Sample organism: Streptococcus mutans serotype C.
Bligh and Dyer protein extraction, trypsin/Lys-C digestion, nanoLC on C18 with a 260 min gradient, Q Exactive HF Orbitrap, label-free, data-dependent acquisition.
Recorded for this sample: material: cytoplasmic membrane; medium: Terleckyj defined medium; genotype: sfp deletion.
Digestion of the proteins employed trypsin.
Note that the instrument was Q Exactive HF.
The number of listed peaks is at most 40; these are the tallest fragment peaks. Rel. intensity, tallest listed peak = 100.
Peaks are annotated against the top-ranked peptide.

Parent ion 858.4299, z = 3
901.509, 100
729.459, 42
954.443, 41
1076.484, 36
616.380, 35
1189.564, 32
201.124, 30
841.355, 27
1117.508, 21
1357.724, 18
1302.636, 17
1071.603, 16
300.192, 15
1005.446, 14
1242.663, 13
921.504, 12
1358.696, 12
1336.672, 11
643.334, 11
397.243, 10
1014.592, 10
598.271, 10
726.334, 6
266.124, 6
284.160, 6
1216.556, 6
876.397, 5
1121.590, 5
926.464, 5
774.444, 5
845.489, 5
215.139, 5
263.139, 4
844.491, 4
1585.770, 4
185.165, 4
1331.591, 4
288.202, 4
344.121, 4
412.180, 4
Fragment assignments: 288.202 is y2 | 616.380 is y6 | 729.459 is y7 | 844.491 is y8 | 901.509 is y9 | 1014.592 is y10 | 1071.603 is y11 | 1242.663 is y13 | 1357.724 is y14 | 266.124 is b3 | 598.271 is b6 | 726.334 is b7 | 841.355 is b8 | 954.443 is b9 | 1117.508 is b10 | 1216.556 is b11 | 1331.591 is b12 | 412.180 is b8-H2O 2+ | 263.139 is internal-YV | 344.121 is internal-DGNG
Sequence: AGHFNAQDIYVDGNGIGDIGTAVLR
Probability correct: 99%
PTMs: none
Chemical formula: C112H173N33O37
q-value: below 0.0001
From protein: Ribonuclease J (rnj, A0AAX1K145)
Protein positions: 434-458
Taxon: Streptococcus mutans